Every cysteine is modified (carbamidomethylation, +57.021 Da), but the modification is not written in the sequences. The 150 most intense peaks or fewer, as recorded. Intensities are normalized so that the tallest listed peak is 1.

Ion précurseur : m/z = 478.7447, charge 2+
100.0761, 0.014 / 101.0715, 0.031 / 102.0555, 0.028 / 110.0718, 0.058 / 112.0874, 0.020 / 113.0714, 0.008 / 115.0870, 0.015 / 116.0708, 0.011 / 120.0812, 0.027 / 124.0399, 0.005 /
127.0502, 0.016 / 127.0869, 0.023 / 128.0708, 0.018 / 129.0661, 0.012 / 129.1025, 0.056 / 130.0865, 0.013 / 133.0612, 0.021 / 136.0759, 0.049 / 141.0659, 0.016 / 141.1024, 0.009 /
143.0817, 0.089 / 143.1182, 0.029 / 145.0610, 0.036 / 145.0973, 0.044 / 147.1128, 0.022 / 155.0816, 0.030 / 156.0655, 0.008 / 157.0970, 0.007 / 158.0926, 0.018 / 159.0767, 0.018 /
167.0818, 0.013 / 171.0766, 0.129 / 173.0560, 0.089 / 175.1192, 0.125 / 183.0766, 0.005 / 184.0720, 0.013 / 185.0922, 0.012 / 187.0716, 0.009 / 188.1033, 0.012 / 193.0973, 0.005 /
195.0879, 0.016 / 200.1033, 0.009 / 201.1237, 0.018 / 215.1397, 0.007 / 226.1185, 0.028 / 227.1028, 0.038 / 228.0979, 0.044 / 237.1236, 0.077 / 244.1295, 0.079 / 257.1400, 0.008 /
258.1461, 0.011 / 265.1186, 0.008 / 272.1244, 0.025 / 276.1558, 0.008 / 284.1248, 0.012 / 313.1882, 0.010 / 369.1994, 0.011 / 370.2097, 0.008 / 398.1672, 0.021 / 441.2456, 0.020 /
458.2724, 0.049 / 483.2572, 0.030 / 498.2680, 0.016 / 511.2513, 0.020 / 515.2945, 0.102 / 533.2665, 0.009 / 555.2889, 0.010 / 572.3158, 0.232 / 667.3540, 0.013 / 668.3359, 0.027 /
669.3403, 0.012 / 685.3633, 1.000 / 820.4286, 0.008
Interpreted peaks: 685.3633 [y7], 572.3158 [y6], 171.0766 [P(ox)G internal], 175.1192 [y1], 515.2945 [y5], 173.0560 [b2], 143.0817 [P(ox)G-CO internal], 244.1295 [a3], 129.1025 [GV-CO internal], 458.2724 [y4], 228.0979 [P(ox)GG internal], 145.0610 [a2], 668.3359 [y7-NH3], 272.1244 [b3], 398.1672 [P(ox)GGP(ox)G internal], 112.0874 [imm(R-NH3)], 441.2456 [y4-NH3], 511.2513 [P(ox)GGP(ox)GI internal], 158.0926 [y1-NH3], 498.2680 [y5-NH3], 669.3403 [y7-NH3 iso1], 555.2889 [y6-NH3], 157.0970 [GV internal]
ID: DGVP(ox)GGP(ox)GIR - fair
Precursor neutral mass: 955.475 Da

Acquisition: Sample species: Equus caballus. The sample: material: superficial digital flexor tendon interfascicular matrix; time: 1-2 years. Proteolytic enzyme: trypsin. Mass spectrometer used: Q Exactive.